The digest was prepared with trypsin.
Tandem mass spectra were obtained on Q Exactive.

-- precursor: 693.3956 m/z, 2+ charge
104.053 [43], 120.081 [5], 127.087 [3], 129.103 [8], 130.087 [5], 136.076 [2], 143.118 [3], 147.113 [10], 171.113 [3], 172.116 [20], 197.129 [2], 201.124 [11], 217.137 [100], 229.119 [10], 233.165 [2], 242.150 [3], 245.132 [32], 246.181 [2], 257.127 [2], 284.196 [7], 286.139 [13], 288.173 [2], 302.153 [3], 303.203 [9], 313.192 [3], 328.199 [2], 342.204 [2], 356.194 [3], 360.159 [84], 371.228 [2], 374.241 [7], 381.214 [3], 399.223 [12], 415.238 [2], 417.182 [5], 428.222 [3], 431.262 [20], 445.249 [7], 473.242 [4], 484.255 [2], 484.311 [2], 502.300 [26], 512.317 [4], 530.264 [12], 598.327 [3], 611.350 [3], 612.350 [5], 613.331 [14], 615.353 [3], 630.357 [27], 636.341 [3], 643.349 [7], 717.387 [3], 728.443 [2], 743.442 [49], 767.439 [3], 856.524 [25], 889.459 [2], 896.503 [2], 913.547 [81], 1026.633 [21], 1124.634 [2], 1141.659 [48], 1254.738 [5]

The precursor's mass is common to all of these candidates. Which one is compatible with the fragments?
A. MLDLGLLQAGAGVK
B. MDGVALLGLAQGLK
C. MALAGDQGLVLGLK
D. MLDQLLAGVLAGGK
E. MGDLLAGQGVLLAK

Chosen: A (MLDLGLLQAGAGVK). Matches among the b and y ions: 18 for A, 2 for B, 2 for C, 6 for D and 6 for E.

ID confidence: near certain, 99%
Fragment ions:
104.05 → imm(M)
129.10 → y1-H2O
130.09 → y1-NH3
143.12 → int. LG-CO
147.11 → y1
171.11 → int. LG
201.12 → int. LD-CO
217.14 → a2
229.12 → int. LD
242.15 → int. LQ
245.13 → b2
246.18 → y2
257.13 → int. QAG
284.20 → int. LGL
286.14 → int. DLG
303.20 → y3
313.19 → int. LQA
342.20 → int. LDL
360.16 → b3
374.24 → y4
399.22 → int. LDLG
431.26 → y5
445.25 → a4
473.24 → b4
502.30 → y6
530.26 → b5
613.33 → y7-NH3
615.35 → a6
630.36 → y7
643.35 → b6
743.44 → y8
856.52 → y9
913.55 → y10
1026.63 → y11
1124.63 → y12-NH3
1141.66 → y12
1254.74 → y13